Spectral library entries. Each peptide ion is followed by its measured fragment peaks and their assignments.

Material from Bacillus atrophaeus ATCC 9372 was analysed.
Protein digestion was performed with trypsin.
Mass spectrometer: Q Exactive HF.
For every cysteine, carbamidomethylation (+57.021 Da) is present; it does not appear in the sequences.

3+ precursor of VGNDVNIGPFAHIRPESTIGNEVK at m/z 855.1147
	926.489, 999 = y_17++
	1040.052, 543 = y_19++
	983.030, 256 = y_18++
	386.165, 238 = b_4+
	897.983, 234 = y_16++
	770.479, 209
	492.221, 142
	287.097, 109 = int GND
	659.774, 100
	804.397, 100
	771.473, 99
	917.512, 97
	246.180, 94 = y_2+
	824.335, 94
	917.962, 93 = y_17-NH3++
	803.888, 93
	440.213, 91
	301.128, 91
	845.902, 88
	835.897, 87
	457.238, 84 = a_5+
	485.234, 83 = b_5+
	1160.072, 81 = b_22++ isotope
	1089.580, 74 = y_20++
	1147.081, 71 = y_21++
	368.155, 71 = b_4-H2O+
	918.496, 70
	582.250, 70 = b_6-NH3+
	369.139, 69 = b_4-NH3+
	341.145, 69
	967.488, 68
	1046.575, 68
	844.901, 66
	1232.614, 64 = y_23++
	559.753, 63
	760.306, 61
	339.203, 61
	860.935, 60
	1019.477, 60
	667.334, 58
	438.271, 56
	695.317, 56
	378.164, 55
	838.353, 54
	333.213, 54
	740.893, 53 = y_13++ isotope
	775.897, 51
	546.285, 50 = y_5+
	740.395, 49 = y_13++
	234.143, 49
	599.274, 48 = b_6+
	926.798, 48
	844.412, 47
	329.141, 47 = int NDV
	515.221, 46
	1073.538, 45 = y_10+
	847.457, 45 = y_8+
	698.298, 45
	385.740, 45
	554.259, 44
	1418.700, 44
	695.789, 43
	355.159, 43
	835.403, 42
	1233.135, 42
	831.403, 42
	853.436, 41
	1175.628, 40
	1031.530, 40 = y_19-NH3++
	230.076, 39 = int ND
	1159.571, 39 = b_22++
	358.170, 39 = a_4+
	446.182, 38
	349.653, 38
	228.133, 38 = int NI
	849.432, 38 = p-NH3+++
	818.376, 37
	860.449, 37
	271.138, 36 = b_3+
	759.829, 35
	1095.068, 35 = b_21++
	810.338, 34
	537.230, 34
	432.282, 34
	468.216, 34
	615.323, 33 = y_11++
	681.296, 31
	231.113, 31
	465.879, 30
	303.477, 29
	246.091, 29
	418.047, 28
	214.961, 27
Match probability: 99%

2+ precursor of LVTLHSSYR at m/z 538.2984
	649.304, 999 = y_5+
	185.164, 994 = a_2+
	301.059, 948
	863.435, 854 = y_7+
	86.097, 821 = Imm-L/I
	299.060, 750
	325.156, 704 = y_5++
	417.032, 665
	512.242, 591 = y_4+
	431.245, 563
	213.159, 466 = b_2+
	432.223, 371 = y_7++
	762.386, 291 = y_6+
	314.205, 287 = b_3+
	296.197, 253 = b_3-H2O+
	129.102, 233
	167.055, 207
	175.118, 195 = y_1+
	283.049, 185
	223.063, 180
	861.481, 164
	157.134, 158
	110.071, 157 = Imm-H
	381.698, 153 = y_6++
	147.112, 150
	187.142, 146 = int TL-CO
	84.081, 146
	149.044, 133
	482.255, 125
	302.058, 121
	217.080, 106
	136.075, 105 = Imm-Y
	764.413, 99
	239.094, 99
	481.756, 93 = y_8++
	185.127, 90
	217.131, 89
	316.151, 86 = y_5-H2O++
	361.026, 84
	251.147, 84
	360.028, 84
	215.138, 83 = int TL
	273.062, 82
	384.190, 80
	359.018, 80
	168.056, 79
	108.778, 74
	202.459, 70
Match probability: 99%

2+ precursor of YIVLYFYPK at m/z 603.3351
	249.159, 999 = a_2+
	136.075, 806 = Imm-Y
	86.097, 629 = Imm-L/I
	277.154, 478 = b_2+
	244.165, 425 = y_2+
	929.509, 264 = y_7+
	376.223, 204 = b_3+
	407.228, 172 = y_3+
	830.443, 164 = y_6+
	717.360, 148 = y_5+
	120.081, 128 = Imm-F
	129.102, 118 = y_1-H2O+
	185.164, 117 = int IV-CO
	147.113, 92 = y_1+
	424.223, 90 = int LYF
	213.159, 85 = int IV
	84.081, 84 = Imm-K-NH3
	554.299, 80 = y_4+
	311.138, 76 = int YF
	523.292, 71 = int VLYF
	226.155, 63 = y_2-H2O+
	283.142, 58 = int YF-CO
	217.133, 55
	495.298, 51
	130.086, 43 = y_1-NH3+
	331.201, 41
	157.133, 41
	110.071, 40
	474.199, 38 = int YFY
	245.128, 37
	962.410, 36
	658.358, 34
	84.045, 33
	686.353, 29
	559.291, 29
	175.119, 28
	383.192, 27
	1042.589, 27 = y_8+
	573.270, 27
	587.282, 27 = int LYFY
	185.128, 27
	849.329, 25
	155.082, 25
	720.293, 24
	410.208, 23
	199.181, 23
	641.331, 23
	379.201, 23
	215.139, 22
	130.065, 22
	1109.484, 21
	143.118, 20
	494.267, 20
	159.092, 20
	966.522, 20
	385.257, 18
	102.055, 18
	197.128, 18
	183.149, 18
	87.056, 17
	498.342, 17
	104.053, 16
	91.055, 16
	710.453, 16
	1079.612, 15
	613.363, 15
	812.425, 14
	173.129, 13
	204.137, 13
	832.441, 13
	358.213, 13 = b_3-H2O+
	158.092, 13
	119.049, 13
	229.117, 12
	1108.674, 12
	200.139, 12
	429.179, 12
	243.134, 12
	539.293, 11
	268.165, 11
	876.410, 11
	545.272, 11
	483.759, 11
	303.469, 10
	201.123, 10
	329.154, 10
	938.559, 10
	446.211, 10
	810.460, 10
	542.264, 10
Match probability: 99%

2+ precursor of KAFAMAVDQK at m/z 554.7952
	84.081, 999 = Imm-K-NH3
	129.102, 989 = y_1-H2O+
	258.143, 421 = y_2-NH3+
	275.171, 280 = y_2+
	909.447, 272 = y_8+
	980.486, 207 = y_9+
	546.783, 193
	257.161, 177 = y_2-H2O+
	390.200, 176 = y_3+
	147.113, 165 = y_1+
	560.304, 157 = y_5+
	762.379, 151 = y_7+
	834.416, 150 = b_8+
	691.343, 149 = y_6+
	418.215, 131
	130.086, 115 = y_1-NH3+
	101.108, 113 = a_1+
	549.287, 98 = b_5+
	546.285, 98 = p-NH3++
	719.390, 93 = b_7+
	491.741, 92
	155.117, 81
	421.189, 80 = int AFAM
	86.097, 75
	200.138, 75 = b_2+
	183.113, 73 = b_2-NH3+
	620.322, 70 = b_6+
	329.196, 67 = b_3-H2O+
	492.226, 65
	489.270, 65 = y_4+
	347.207, 64 = b_3+
	129.092, 62
	120.081, 56 = Imm-F
	240.135, 53
	490.720, 50
	175.119, 49
	923.501, 47
	101.071, 45 = Imm-Q
	239.150, 45
	373.259, 42
	475.237, 42
	219.114, 41 = int AF
	244.093, 39 = int DQ
	129.066, 38
	129.267, 38
	390.248, 37
	226.081, 37
	105.381, 36
	112.301, 36
	152.569, 36
	200.320, 35
	97.056, 34
	140.488, 34
	77.070, 31
	79.000, 31
Match probability: 99%